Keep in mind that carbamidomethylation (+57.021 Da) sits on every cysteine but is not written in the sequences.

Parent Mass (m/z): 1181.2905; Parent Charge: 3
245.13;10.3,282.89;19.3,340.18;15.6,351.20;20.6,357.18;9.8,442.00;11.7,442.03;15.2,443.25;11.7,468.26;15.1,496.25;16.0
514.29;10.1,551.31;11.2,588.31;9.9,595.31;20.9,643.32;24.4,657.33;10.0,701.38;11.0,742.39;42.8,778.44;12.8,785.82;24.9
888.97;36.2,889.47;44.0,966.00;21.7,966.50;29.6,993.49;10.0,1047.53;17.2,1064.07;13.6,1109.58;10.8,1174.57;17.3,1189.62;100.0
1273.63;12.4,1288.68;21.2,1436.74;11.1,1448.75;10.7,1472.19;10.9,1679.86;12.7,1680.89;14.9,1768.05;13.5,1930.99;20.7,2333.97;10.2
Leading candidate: YLLDTLLYNPELYPGPPFFVPDAQVQSLFGK (fairly confident, 90%)
Modified residues: none
Formula: C172H249N35O46
Precursor mass error: +7.8 ppm
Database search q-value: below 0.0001
Protein's organism: Sparus aurata
Labelled peaks:
  351.20 y3
  551.31 y5
  340.18 y6++
  778.44 y7
  1189.62 y11
  595.31 y11++
  1288.68 y12
  1679.86 y15
  888.97 y16++
  1930.99 y18
  966.00 y18++
  1047.53 y19++
  1109.58 b9
  1448.75 b12
  889.47 y8-NH3
  1680.89 y30-H2O++
  701.38 b6-H2O
  245.13 internal PF
  443.25 internal LLDT
  496.25 internal PGPPF
  588.31 internal PPFFV
  643.32 internal PGPPFF
  657.33 internal PELYPG
  966.50 y18++ 13C

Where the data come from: Taxonomy: Sparus aurata. The sample: material: skin mucus; treatment: hypoxia. Protein digestion was performed with trypsin. What were the spectra measured on? Q Exactive.